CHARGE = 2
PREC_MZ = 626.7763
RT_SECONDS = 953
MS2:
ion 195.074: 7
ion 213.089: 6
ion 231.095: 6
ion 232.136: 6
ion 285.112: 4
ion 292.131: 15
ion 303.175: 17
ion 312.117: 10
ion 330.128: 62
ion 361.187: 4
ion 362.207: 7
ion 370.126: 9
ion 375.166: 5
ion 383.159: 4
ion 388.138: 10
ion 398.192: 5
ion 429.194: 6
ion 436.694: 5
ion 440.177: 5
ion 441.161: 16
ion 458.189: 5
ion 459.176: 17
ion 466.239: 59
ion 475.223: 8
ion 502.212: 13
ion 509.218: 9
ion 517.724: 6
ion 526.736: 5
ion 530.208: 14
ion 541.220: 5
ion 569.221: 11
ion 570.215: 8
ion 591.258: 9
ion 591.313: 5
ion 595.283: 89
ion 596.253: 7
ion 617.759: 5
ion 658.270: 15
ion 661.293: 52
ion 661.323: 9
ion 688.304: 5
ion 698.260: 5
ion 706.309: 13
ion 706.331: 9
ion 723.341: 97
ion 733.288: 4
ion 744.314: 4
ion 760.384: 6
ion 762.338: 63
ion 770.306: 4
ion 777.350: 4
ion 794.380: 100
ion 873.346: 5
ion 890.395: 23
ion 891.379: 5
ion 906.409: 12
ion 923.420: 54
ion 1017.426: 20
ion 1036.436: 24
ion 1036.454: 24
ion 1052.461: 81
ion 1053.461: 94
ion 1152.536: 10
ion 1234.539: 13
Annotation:
303.175	y3
466.239	y4
595.283	y5
723.341	y6
794.380	y7
923.420	y8
1052.461	y9
526.736	y9²⁺
591.258	y10²⁺
330.128	b3
459.176	b4
530.208	b5
658.270	b6
706.309	y6-NH3
777.350	y7-NH3
517.724	y9-H2O²⁺
312.117	b3-H2O
441.161	b4-H2O
502.212	a5
617.759	p-H2O²⁺
292.131	int(YAG)
458.189	int(EEAQ)
Rank 1: AEEEAQEYAGR
Match confidence: very high
Formula: C51H77N15O22; Theoretical neutral mass: 1251.5368 Da; Intensity explained: 57%; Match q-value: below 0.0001; Protein: Chromosome partition protein Smc (smc, B8GZ28); Species: Caulobacter vibrioides; Observed mass: 1251.538 Da
Probable second peptide in the scan: VVYQTGENGER, 2+, precursor 626.30. Ions: b3 362.207, y4 475.223, b5 591.313, y6 661.293, y7 762.338, y8 890.395, y9 1053.461

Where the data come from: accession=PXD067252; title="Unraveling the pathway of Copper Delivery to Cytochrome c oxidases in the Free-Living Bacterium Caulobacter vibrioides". The biological source of the sample is Caulobacter vibrioides NA1000. Conditions of this sample: strain: NA1000; material: whole cells. Proteins were subjected to digestion with trypsin. Which instrument? timsTOF Pro.